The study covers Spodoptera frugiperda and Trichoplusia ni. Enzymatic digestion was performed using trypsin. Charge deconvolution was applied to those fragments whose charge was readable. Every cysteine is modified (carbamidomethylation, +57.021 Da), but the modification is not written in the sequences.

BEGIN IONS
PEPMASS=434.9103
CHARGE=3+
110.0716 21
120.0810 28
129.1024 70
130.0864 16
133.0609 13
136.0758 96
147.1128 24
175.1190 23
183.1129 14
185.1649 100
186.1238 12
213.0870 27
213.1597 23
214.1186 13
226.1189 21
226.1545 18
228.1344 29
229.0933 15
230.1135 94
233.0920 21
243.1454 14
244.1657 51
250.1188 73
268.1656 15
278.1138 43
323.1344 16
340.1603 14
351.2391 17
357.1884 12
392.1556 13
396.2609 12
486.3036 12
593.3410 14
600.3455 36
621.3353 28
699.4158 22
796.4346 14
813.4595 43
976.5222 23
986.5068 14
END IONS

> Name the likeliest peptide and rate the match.
VLNYNVNNKPK (99%)

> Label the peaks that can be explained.
a2	185.1649
imm(Y)	136.0758
y1-H2O	129.1024
y2	244.1657
y7	813.4595
y5	600.3455
y1	147.1128
y8	976.5222
b2	213.1597
y6	699.4158
y2-H2O	226.1545
y1-NH3	130.0864
y7-NH3	796.4346
int NYN	392.1556
y4	486.3036
int NNK	357.1884

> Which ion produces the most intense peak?
The annotation at m/z 185.1649 is a2, which stands for the first 2 residues (VL), charge 1+, minus CO.

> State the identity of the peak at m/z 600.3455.
m/z 600.3455 is identified as y5, representing the last 5 residues (NNKPK), charge 1+.

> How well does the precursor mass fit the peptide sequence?
Using the theoretical m/z of 434.9103, one obtains an error of -0.1 ppm.